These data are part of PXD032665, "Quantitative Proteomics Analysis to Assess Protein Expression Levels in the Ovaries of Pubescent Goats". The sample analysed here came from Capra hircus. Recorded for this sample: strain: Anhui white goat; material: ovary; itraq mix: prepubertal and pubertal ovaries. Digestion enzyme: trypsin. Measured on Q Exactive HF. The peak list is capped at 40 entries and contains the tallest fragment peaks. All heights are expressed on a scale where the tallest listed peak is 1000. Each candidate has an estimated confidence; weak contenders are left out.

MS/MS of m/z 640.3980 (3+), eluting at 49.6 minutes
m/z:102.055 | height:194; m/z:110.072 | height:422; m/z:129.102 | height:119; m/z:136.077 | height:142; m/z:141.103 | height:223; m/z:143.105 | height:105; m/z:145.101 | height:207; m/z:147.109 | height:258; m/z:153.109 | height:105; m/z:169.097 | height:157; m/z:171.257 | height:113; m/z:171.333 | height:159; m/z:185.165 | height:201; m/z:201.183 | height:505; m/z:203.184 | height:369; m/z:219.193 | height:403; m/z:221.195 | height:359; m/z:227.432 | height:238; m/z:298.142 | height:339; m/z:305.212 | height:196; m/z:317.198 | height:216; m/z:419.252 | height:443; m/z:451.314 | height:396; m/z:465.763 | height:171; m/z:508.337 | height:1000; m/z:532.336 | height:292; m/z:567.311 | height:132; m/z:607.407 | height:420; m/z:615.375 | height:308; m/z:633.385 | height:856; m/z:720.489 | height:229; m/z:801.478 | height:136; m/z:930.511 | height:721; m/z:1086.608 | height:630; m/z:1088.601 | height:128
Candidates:
1) (itraq8)-NITPAEVGILVGK(itraq8) (99%)
Mods: an iTRAQ 8-plex tag on the N-terminus and an iTRAQ 8-plex tag on K13
Calculated monoisotopic mass: 1918.1713 Da
Precursor mass error: +0.5 ppm
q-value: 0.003
Observed mass: 1918.172 Da
Order not fixed by the main ion series: P4-A5, V7-G8
Explained peaks: 451.31 y1; 508.34 y2; 607.41 y3; 720.49 y4; 419.25 b1; 532.34 b2; 633.39 b3; 801.48 b5; 930.51 b6; 1086.61 b8; 615.38 b3-H2O; 141.10 internal PA-CO; 169.10 internal PA; 567.31 internal PAEVGI; 102.06 Imm-E; 305.21 tag ion